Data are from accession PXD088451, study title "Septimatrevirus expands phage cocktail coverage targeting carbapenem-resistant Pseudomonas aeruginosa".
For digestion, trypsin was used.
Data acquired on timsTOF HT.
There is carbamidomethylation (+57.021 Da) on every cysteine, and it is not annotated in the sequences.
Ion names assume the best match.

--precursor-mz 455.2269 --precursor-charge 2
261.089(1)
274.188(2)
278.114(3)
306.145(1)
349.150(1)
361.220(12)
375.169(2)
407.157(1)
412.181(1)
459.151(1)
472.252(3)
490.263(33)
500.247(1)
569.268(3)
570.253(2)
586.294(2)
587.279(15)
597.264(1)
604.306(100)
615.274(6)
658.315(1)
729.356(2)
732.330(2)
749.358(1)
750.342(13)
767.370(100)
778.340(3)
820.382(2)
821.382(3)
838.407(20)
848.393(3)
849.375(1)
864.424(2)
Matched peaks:
- y2, 274.188
- internal YN, 278.114
- b3, 306.145
- internal AYN, 349.150
- y3, 361.220
- internal YNE, 407.157
- y4-H2O, 472.252
- y4, 490.263
- y5-H2O, 586.294
- y5-NH3, 587.279
- y5, 604.306
- y6-H2O, 749.358
- y6-NH3, 750.342
- y6, 767.370
- y7-NH3, 821.382
- y7, 838.407
Potential peptides:
#1 AAYNESVR	near certain, 99%
PTMs: none
Error: +4.5 ppm
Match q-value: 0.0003
Protein match: Minor capsid protein (A0A6M4B9U3)
Location: 127-134
Neutral mass: 908.439 Da